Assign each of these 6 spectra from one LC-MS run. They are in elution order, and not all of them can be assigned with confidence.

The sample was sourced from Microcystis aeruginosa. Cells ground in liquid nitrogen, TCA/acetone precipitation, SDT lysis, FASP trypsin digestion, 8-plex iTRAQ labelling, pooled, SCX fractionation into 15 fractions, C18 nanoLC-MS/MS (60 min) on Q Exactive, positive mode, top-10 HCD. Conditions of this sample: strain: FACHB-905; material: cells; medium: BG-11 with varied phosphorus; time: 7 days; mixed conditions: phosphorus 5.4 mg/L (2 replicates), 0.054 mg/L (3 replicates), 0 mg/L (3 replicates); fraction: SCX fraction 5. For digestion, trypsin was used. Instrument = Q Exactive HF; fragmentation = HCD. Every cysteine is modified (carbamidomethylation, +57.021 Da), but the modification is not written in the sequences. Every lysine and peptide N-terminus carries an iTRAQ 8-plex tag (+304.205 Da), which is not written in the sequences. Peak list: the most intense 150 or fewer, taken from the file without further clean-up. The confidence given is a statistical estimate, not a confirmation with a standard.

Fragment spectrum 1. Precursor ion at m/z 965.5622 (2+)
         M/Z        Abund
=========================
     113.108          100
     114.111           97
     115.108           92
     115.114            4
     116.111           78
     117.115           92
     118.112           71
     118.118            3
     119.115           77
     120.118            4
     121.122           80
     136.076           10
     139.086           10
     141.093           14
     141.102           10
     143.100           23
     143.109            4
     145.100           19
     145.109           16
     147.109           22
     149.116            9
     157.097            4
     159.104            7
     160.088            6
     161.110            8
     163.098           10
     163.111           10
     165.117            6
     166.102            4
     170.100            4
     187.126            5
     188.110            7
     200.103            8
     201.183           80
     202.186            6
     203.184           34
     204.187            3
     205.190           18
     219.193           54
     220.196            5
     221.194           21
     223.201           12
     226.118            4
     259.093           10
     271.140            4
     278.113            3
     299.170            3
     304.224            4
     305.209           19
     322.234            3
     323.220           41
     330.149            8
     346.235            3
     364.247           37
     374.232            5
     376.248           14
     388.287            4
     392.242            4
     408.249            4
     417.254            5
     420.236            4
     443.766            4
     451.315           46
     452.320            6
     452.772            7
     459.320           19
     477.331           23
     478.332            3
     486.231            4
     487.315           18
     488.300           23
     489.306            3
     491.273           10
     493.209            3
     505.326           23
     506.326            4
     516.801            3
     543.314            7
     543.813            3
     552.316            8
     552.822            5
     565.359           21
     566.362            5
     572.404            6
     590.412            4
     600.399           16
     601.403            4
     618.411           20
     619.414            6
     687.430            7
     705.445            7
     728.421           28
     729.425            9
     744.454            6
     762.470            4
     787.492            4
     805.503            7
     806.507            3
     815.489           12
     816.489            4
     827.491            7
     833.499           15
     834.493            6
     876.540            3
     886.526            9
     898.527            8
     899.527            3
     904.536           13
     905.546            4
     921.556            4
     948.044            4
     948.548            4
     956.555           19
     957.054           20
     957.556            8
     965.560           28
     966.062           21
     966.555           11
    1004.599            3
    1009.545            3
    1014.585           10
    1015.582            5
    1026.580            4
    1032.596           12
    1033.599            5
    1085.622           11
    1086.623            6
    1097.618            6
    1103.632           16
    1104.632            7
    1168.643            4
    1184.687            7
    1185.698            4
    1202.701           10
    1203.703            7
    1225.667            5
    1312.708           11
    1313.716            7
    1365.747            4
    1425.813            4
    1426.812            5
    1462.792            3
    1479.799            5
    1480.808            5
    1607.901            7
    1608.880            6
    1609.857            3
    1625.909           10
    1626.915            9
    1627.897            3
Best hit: SLISGAAQAVYNK (99%)
Identified fragments:
reporter ion: 113.108
reporter ion: 114.111
reporter ion: 115.108
reporter ion: 115.114
reporter ion: 116.111
reporter ion: 117.115
reporter ion: 118.112
reporter ion: 118.118
reporter ion: 119.115
reporter ion: 120.118
reporter ion: 121.122
imm Y: 136.076
int(GAA): 200.103
int(AAQ): 271.140
int(QAV): 299.170
cleaved tag: 305.209
a1: 364.247
b1: 392.242
y1: 451.315
y1 isotope: 452.320
a2: 477.331
a2 isotope: 478.332
b2-H2O: 487.315
b2: 505.326
b2 isotope: 506.326
y2: 565.359
y2 isotope: 566.362
a3: 590.412
b3-H2O: 600.399
b3-H2O isotope: 601.403
b3: 618.411
b3 isotope: 619.414
b4-H2O: 687.430
b4: 705.445
y3: 728.421
y3 isotope: 729.425
b5-H2O: 744.454
b5: 762.470
a6: 805.503
a6 isotope: 806.507
b6-H2O: 815.489
b6-H2O isotope: 816.489
y4: 827.491
b6: 833.499
a7: 876.540
b7-H2O: 886.526
y5: 898.527
y5 isotope: 899.527
b7: 904.536
b7 isotope: 905.546
parent-H2O++: 956.555
parent-H2O++ isotope: 957.054
parent-H2O++ 2nd isotope: 957.556
parent++: 965.560
parent++ isotope: 966.062
parent++ 2nd isotope: 966.555
a8: 1004.599
y6-NH3: 1009.545
b8-H2O: 1014.585
b8-H2O isotope: 1015.582
y6: 1026.580
b8: 1032.596
b8 isotope: 1033.599
b9-H2O: 1085.622
b9-H2O isotope: 1086.623
y7: 1097.618
b9: 1103.632
b9 isotope: 1104.632
y8: 1168.643
b10-H2O: 1184.687
b10-H2O isotope: 1185.698
b10: 1202.701
b10 isotope: 1203.703
y9: 1225.667
y10: 1312.708
y10 isotope: 1313.716
b11: 1365.747
b12-NH3: 1462.792
b12: 1479.799
b12 isotope: 1480.808

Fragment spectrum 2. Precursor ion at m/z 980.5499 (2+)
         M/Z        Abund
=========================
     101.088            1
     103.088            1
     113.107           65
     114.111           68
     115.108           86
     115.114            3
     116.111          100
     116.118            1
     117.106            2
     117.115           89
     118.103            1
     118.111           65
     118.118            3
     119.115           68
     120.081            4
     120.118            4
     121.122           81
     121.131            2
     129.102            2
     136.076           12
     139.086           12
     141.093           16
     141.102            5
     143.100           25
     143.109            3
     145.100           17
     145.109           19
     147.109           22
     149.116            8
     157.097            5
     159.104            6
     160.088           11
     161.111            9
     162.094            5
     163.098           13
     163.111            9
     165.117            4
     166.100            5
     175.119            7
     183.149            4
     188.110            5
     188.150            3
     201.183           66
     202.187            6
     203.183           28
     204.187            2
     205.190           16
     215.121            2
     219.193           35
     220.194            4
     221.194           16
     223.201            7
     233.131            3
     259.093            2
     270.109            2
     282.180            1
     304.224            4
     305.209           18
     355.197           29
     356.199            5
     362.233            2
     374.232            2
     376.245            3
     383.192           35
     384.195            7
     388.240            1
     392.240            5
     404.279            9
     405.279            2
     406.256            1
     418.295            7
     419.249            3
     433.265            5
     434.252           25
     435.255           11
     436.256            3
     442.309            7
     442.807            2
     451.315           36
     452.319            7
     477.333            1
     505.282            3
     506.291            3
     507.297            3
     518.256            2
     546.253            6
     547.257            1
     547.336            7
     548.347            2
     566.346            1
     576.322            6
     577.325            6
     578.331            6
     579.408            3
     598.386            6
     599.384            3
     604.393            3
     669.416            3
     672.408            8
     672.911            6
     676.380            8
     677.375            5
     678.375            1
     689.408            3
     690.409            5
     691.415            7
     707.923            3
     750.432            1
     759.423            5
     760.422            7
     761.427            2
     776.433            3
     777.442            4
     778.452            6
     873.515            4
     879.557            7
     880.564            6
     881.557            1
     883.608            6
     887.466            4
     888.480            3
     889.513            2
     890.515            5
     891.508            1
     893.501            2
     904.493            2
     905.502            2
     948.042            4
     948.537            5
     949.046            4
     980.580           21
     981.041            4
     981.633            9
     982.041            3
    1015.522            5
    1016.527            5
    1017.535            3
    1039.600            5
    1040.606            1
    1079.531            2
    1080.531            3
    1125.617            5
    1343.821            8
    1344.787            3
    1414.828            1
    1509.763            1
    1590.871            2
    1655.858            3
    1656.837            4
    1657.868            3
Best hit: ELEM[+15.9949]QQPLAFK selected as M+2 (65%)
Identified fragments:
reporter ion: 113.107
reporter ion: 114.111
reporter ion: 115.108
reporter ion: 115.114
reporter ion: 116.111
reporter ion: 116.118
reporter ion: 117.106
reporter ion: 117.115
reporter ion: 118.103
reporter ion: 118.111
reporter ion: 118.118
reporter ion: 119.115
reporter ion: 120.118
reporter ion: 121.122
cleaved tag: 305.209
a1: 406.256
b1: 434.252
b1 isotope: 435.255
b1 2nd isotope: 436.256
y1: 451.315
y1 isotope: 452.319
b2: 547.336
y2: 598.386
y2 isotope: 599.384
y3: 669.416
b3: 676.380
y5: 879.557
y5 isotope: 880.564
b6: 1079.531
b6 isotope: 1080.531

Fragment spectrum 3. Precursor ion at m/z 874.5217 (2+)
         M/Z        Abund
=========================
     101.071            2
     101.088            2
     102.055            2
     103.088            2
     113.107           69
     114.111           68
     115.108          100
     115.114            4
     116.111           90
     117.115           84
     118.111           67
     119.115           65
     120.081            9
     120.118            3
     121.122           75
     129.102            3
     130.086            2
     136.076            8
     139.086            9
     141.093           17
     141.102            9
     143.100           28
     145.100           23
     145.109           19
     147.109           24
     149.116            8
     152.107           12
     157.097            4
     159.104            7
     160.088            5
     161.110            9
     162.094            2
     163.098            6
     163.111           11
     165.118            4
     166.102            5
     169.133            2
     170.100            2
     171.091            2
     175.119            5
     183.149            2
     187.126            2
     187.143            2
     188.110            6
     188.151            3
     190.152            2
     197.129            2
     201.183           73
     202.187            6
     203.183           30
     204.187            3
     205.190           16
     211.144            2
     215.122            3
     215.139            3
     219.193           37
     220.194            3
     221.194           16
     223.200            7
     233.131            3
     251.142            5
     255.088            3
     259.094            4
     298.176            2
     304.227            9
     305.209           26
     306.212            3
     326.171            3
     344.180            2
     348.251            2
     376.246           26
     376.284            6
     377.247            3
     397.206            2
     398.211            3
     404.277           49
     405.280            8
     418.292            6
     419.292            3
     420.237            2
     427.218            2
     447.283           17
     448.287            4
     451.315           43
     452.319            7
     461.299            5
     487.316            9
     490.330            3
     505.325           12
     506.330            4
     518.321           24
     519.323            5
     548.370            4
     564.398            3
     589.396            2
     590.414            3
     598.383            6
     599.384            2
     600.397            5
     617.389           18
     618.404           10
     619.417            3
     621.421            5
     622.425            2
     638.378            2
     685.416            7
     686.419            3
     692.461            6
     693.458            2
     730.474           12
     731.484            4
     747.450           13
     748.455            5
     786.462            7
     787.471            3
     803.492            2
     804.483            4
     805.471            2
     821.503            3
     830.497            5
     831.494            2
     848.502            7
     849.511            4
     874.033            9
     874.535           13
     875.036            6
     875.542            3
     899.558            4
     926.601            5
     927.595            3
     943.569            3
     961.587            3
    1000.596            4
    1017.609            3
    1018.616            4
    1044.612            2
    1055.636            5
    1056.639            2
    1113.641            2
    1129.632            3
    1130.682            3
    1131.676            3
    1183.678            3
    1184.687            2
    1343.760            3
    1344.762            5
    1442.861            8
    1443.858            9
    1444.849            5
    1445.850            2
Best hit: VTLETLTSFK selected as M+1 (99%)
Identified fragments:
imm E: 102.055
reporter ion: 113.107
reporter ion: 114.111
reporter ion: 115.108
reporter ion: 115.114
reporter ion: 116.111
reporter ion: 117.115
reporter ion: 118.111
reporter ion: 119.115
reporter ion: 120.118
reporter ion: 121.122
cleaved tag: 305.209
cleaved tag isotope: 306.212
int(TLE-H2O): 326.171
int(TLE): 344.180
a1: 376.284
b1: 404.277
b1 isotope: 405.280
y1: 451.315
y1 isotope: 452.319
b2-H2O: 487.316
b2: 505.325
b2 isotope: 506.330
a3: 590.414
y2: 598.383
y2 isotope: 599.384
b3-H2O: 600.397
b3: 618.404
y3: 685.416
y3 isotope: 686.419
b4: 747.450
b4 isotope: 748.455
y4: 786.462
y4 isotope: 787.471
b5-H2O: 830.497
b5-H2O isotope: 831.494
b5: 848.502
b5 isotope: 849.511
y5: 899.558
b6-H2O: 943.569
b6: 961.587
y6: 1000.596
b7-H2O: 1044.612
y7: 1129.632
y9: 1343.760
y9 isotope: 1344.762

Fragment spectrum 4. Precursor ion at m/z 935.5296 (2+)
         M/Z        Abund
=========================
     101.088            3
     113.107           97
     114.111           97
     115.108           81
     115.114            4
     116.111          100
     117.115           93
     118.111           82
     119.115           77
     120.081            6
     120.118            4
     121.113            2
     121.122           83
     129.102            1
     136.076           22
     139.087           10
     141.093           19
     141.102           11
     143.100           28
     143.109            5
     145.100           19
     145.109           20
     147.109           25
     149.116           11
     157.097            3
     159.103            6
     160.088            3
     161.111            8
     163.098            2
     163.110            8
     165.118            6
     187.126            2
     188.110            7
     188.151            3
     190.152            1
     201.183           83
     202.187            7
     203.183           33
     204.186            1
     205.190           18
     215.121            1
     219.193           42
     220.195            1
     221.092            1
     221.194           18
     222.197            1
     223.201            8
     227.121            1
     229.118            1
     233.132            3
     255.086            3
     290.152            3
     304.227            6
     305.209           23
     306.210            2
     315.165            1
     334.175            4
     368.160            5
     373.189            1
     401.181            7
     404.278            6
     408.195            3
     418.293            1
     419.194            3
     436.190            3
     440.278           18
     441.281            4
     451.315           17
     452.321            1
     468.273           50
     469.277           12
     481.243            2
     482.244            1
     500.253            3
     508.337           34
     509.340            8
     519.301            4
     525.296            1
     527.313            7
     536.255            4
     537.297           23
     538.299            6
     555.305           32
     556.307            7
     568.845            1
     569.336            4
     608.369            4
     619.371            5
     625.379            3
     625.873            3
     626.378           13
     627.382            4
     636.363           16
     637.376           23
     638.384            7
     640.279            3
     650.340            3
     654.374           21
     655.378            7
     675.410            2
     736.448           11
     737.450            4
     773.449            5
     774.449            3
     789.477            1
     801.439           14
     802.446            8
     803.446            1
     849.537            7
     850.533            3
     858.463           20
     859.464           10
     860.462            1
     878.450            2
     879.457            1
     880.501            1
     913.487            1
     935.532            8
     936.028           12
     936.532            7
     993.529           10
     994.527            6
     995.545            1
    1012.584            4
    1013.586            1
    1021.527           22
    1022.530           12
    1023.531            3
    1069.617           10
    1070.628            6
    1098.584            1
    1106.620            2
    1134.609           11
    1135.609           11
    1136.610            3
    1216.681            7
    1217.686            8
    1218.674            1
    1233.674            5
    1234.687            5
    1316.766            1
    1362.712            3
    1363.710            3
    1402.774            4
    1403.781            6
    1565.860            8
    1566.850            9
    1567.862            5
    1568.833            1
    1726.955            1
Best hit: YSVFGYLVQ[+0.9840]GK (99%)
Identified fragments:
reporter ion: 113.107
reporter ion: 114.111
reporter ion: 115.108
reporter ion: 115.114
reporter ion: 116.111
reporter ion: 117.115
reporter ion: 118.111
reporter ion: 119.115
reporter ion: 120.118
reporter ion: 121.113
reporter ion: 121.122
imm Y: 136.076
int(GY): 221.092
int(VQ[+0.9840]): 229.118
cleaved tag: 305.209
cleaved tag isotope: 306.210
int(SVF): 334.175
int(FGY): 368.160
a1: 440.278
a1 isotope: 441.281
y1: 451.315
y1 isotope: 452.321
b1: 468.273
b1 isotope: 469.277
int(FGYL): 481.243
y2: 508.337
y2 isotope: 509.340
a2: 527.313
b2-H2O: 537.297
b2-H2O isotope: 538.299
b2: 555.305
b2 isotope: 556.307
y3-H2O: 619.371
a3: 626.378
a3 isotope: 627.382
b3-H2O: 636.363
y3: 637.376
y3 isotope: 638.384
b3: 654.374
b3 isotope: 655.378
y4: 736.448
y4 isotope: 737.450
a4: 773.449
a4 isotope: 774.449
b4: 801.439
b4 isotope: 802.446
b4 2nd isotope: 803.446
y5: 849.537
y5 isotope: 850.533
b5: 858.463
b5 isotope: 859.464
b5 2nd isotope: 860.462
parent++: 935.532
parent++ isotope: 936.028
parent++ 2nd isotope: 936.532
a6: 993.529
a6 isotope: 994.527
y6: 1012.584
y6 isotope: 1013.586
b6: 1021.527
b6 isotope: 1022.530
b6 2nd isotope: 1023.531
y7: 1069.617
y7 isotope: 1070.628
a7: 1106.620
b7: 1134.609
b7 isotope: 1135.609
b7 2nd isotope: 1136.610
y8: 1216.681
y8 isotope: 1217.686
b8: 1233.674
b8 isotope: 1234.687
b9: 1362.712
b9 isotope: 1363.710
y10: 1402.774
y10 isotope: 1403.781

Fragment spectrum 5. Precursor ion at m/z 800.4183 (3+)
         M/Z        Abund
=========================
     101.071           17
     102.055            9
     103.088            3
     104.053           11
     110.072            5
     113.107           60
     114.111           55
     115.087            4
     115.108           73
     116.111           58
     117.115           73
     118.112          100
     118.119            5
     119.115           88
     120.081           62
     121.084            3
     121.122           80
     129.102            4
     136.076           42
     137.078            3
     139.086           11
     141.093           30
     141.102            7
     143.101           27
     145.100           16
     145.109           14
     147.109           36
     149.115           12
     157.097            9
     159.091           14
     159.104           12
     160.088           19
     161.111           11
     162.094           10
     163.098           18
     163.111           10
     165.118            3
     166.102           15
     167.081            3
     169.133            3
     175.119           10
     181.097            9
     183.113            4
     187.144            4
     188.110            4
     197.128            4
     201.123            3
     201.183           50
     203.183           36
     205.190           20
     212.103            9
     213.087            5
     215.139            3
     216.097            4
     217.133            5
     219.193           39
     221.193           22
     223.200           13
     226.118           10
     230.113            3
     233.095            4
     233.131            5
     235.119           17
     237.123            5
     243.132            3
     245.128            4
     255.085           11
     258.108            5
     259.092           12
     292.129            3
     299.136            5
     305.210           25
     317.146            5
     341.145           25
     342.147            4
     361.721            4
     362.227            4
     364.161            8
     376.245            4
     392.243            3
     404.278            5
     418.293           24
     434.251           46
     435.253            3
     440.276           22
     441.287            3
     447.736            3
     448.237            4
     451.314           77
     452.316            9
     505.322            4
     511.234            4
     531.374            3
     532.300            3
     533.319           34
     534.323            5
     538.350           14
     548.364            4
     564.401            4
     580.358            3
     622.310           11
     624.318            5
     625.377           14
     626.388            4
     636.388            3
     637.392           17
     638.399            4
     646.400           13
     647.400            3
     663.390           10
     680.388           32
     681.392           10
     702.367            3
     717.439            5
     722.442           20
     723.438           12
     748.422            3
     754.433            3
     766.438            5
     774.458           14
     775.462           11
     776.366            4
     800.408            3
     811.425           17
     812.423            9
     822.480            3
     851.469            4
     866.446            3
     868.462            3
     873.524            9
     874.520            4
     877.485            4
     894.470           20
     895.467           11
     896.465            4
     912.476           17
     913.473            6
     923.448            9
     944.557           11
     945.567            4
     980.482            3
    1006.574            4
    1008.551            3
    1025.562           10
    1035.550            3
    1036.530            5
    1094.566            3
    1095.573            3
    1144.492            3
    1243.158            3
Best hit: EVFMTLSQTYQEWK selected as M+1 (50%) or EVFMTLSQ[+0.9840]TYQEWK (25%) or EVFMTLSQTYQ[+0.9840]EWK (20%)
Identified fragments for the leading candidate:
imm Q: 101.071
imm E: 102.055
imm M: 104.053
reporter ion: 113.107
reporter ion: 114.111
reporter ion: 115.108
reporter ion: 116.111
reporter ion: 117.115
reporter ion: 118.112
reporter ion: 118.119
reporter ion: 119.115
reporter ion: 121.122
imm Y: 136.076
imm Y isotope: 137.078
imm W: 159.091
cleaved tag: 305.210
int(SQT): 317.146
b1: 434.251
b1 isotope: 435.253
y1: 451.314
y1 isotope: 452.316
a2: 505.322
b2: 533.319
b2 isotope: 534.323
y2: 637.392
y2 isotope: 638.399
b3: 680.388
b3 isotope: 681.392
y3-H2O: 748.422
y3: 766.438
b4: 811.425
b4 isotope: 812.423
b5-H2O: 894.470
b5-H2O isotope: 895.467
b5-H2O 2nd isotope: 896.465
b5: 912.476
b5 isotope: 913.473
b6: 1025.562
b7-H2O: 1094.566
b7-H2O isotope: 1095.573

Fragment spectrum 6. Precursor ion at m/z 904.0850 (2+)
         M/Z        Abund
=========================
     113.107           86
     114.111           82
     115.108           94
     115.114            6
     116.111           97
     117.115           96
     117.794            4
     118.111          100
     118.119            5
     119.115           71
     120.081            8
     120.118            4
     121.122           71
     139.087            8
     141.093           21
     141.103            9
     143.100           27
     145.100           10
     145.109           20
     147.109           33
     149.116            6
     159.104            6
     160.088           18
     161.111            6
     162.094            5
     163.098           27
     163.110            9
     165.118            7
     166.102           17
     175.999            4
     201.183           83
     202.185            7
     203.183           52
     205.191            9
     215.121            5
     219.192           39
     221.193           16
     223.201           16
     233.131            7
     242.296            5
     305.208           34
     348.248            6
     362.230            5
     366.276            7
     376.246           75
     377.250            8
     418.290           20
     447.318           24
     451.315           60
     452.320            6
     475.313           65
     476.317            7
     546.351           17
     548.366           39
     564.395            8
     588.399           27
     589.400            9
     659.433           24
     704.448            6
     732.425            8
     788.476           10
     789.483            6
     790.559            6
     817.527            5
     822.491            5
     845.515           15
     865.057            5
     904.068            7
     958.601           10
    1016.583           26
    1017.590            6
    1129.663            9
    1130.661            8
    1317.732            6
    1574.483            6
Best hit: AVLAELDLLLK selected as M+1 (99%)
Identified fragments:
reporter ion: 113.107
reporter ion: 114.111
reporter ion: 115.108
reporter ion: 115.114
reporter ion: 116.111
reporter ion: 117.115
reporter ion: 118.111
reporter ion: 118.119
reporter ion: 119.115
reporter ion: 120.118
reporter ion: 121.122
cleaved tag: 305.208
a1: 348.248
b1: 376.246
b1 isotope: 377.250
a2: 447.318
y1: 451.315
y1 isotope: 452.320
b2: 475.313
b2 isotope: 476.317
y2: 564.395
b3: 588.399
b3 isotope: 589.400
b4: 659.433
b5: 788.476
b5 isotope: 789.483
y4: 790.559
b7: 1016.583
b7 isotope: 1017.590
b8: 1129.663
b8 isotope: 1130.661